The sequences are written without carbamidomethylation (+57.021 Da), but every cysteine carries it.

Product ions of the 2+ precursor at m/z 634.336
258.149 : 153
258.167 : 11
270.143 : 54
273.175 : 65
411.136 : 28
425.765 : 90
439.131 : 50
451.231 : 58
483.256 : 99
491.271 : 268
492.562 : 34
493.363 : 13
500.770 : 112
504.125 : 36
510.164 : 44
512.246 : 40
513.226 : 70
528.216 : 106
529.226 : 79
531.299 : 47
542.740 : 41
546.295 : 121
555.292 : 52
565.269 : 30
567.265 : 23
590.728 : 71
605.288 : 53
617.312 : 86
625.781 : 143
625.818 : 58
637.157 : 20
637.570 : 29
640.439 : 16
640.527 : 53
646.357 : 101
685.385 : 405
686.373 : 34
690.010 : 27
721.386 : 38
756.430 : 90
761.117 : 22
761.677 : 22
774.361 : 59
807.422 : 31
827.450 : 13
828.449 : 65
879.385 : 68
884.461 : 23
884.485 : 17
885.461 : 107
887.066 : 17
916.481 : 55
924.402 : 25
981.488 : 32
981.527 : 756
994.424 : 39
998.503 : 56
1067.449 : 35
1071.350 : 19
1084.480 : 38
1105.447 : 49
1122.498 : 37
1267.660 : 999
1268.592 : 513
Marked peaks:
- int. PGAAPG, 451.231
- y10²⁺, 491.271
- b6, 512.246
- y4, 531.299
- y11²⁺, 555.292
- b7-H2O, 565.269
- parent-NH3²⁺, 625.818
- y6, 685.385
- y7, 756.430
- y8, 827.450
- y9, 884.485
- y10, 981.527
- parent, 1267.660
Shortlist:
  ASQPGAAPGMKPR (0.99)
Mods: none
Molecular formula: C53H90N18O16S
Calculated mass: 1266.6503 Da
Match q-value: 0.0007
Protein match: Probable acetate kinase (CHLRE_17g709850v5, A0A2K3CPG8)
Position in protein: 48-60
Species: Chlamydomonas reinhardtii

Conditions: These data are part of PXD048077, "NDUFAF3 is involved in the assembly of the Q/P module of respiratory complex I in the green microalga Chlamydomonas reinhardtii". The sample derives from Chlamydomonas reinhardtii. The study asks how mitochondrial complex I, including the ferredoxin bridge and carbonic anhydrase domain, is assembled in Chlamydomonas reinhardtii, focusing on the assembly factor NDUFAF3. Mitochondria from a strain with C-terminally 3xFLAG-tagged NDUFAF3 were used for anti-FLAG immunoprecipitations, compared with wild-type mitochondria. Protein G immunoprecipitations with or without TYKY antibodies were also run, and interacting proteins were identified by mass spectrometry. Recorded for this sample: material: purified mitochondria; extract: immunoprecipitation eluate. Digestion: trypsin. Note that the instrument was Q Exactive.